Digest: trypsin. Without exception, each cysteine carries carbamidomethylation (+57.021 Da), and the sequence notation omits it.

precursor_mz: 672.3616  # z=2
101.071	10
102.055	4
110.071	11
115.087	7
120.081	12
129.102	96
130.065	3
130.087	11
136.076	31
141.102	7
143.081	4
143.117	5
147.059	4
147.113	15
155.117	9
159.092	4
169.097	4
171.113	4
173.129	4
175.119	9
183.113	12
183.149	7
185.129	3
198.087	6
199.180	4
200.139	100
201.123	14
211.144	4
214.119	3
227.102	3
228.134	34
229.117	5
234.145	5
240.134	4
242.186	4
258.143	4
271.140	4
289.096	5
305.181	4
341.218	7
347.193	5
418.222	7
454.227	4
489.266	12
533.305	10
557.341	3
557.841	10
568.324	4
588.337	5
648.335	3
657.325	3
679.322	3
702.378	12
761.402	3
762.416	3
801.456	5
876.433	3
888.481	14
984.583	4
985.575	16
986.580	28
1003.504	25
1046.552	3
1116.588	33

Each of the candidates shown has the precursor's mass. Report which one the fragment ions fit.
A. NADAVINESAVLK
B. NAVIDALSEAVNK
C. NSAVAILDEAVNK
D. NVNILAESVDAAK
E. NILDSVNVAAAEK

E fits best. Matches among the b and y ions: 1 for A, 1 for B, 1 for C, 2 for D and 10 for E.

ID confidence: 99%
Marked peaks:
200.139 a2
129.102 y1-H2O
228.134 b2
1116.588 y11
1003.504 y10
147.113 y1
888.481 y9
201.123 int(LD-CO)
489.266 y5
702.378 y7
130.087 y1-NH3
341.218 b3
115.087 int(AA-CO)
347.193 y3
229.117 int(LD)
143.117 int(VA-CO)
588.337 y6
143.081 int(AA)
258.143 y2-H2O
102.055 imm E
171.113 int(VA)
214.119 int(VN)